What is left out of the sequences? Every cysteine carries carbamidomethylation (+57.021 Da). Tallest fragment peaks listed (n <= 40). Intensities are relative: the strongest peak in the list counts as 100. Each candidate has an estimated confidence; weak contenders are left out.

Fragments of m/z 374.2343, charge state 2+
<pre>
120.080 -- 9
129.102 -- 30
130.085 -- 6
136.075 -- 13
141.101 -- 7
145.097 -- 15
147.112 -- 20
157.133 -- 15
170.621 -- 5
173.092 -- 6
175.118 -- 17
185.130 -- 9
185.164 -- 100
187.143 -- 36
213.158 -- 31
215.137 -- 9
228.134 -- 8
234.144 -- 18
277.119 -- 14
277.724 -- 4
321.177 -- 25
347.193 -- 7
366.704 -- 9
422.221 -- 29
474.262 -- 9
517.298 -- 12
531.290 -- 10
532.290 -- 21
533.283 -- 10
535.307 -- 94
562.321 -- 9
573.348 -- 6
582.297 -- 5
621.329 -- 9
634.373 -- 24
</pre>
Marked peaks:
  147.112 y1 +K
  234.144 y2 +S
  321.177 y3 +S
  422.221 y4 +T
  535.307 y5 +L
  634.373 y6 +V
  213.158 b2 +LV
  129.102 y1-H2O
  130.085 y1-NH3
  517.298 y5-H2O
  185.164 a2
  187.143 LT-CO internal
  215.137 LT internal
Sequence: LVLTSSK
Conf.: 99%
Modified residues: none; Elemental formula: C33H62N8O11; Monoisotopic mass: 746.4538 Da; Precursor error: +0.3 ppm; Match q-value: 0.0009; Protein: WD repeat-containing protein 37 (wdr-37, Q95X42); Location: 336-342; Precursor neutral mass: 746.454 Da; Order not shown by the fragments: none

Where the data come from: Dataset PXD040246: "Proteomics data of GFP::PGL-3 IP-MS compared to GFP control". The sample material stems from Caenorhabditis elegans. Sample details: material: embryos; treatment: heat stress (26 °C); extract: GFP-Trap immunoprecipitation. The digest was prepared with trypsin. Acquisition: HCD on Orbitrap Exploris 480.